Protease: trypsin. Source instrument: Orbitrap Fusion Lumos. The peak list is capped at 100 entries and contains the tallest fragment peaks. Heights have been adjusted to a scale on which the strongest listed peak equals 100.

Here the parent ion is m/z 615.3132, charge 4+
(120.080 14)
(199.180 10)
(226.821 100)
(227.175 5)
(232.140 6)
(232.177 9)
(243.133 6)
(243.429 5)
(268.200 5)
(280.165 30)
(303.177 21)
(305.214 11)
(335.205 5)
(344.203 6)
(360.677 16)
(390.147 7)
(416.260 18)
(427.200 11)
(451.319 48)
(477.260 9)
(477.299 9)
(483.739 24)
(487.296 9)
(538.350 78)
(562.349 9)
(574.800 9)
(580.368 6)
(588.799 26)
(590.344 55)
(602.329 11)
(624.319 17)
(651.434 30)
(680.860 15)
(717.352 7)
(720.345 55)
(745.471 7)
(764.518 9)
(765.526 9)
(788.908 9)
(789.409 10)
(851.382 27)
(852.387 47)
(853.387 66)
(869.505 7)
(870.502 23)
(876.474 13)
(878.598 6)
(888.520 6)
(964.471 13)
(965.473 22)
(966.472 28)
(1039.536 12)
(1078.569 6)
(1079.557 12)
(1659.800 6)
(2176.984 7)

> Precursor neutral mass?
2457.224 Da = 4 × (m/z − 1.00728).

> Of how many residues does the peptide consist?
The peptide is 20 residues long.

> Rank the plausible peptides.
[TMTpro]-TALGNDYHALFSFDDALAGR (confidence 99%)

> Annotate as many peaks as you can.
120.08 immonium F; 232.14 y2; 303.18 y3; 305.21 tag ion; 416.26 y4; 477.30 b2; 487.30 y5; 588.80 b8(2+); 602.33 y6; 624.32 b9(2+); 680.86 b10(2+); 717.35 y7; 788.91 b12-18(2+); 789.41 b12-18(2+) M+1; 876.47 b6; 1039.54 b7

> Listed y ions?
y2, y3, y4, y5, y6 and y7.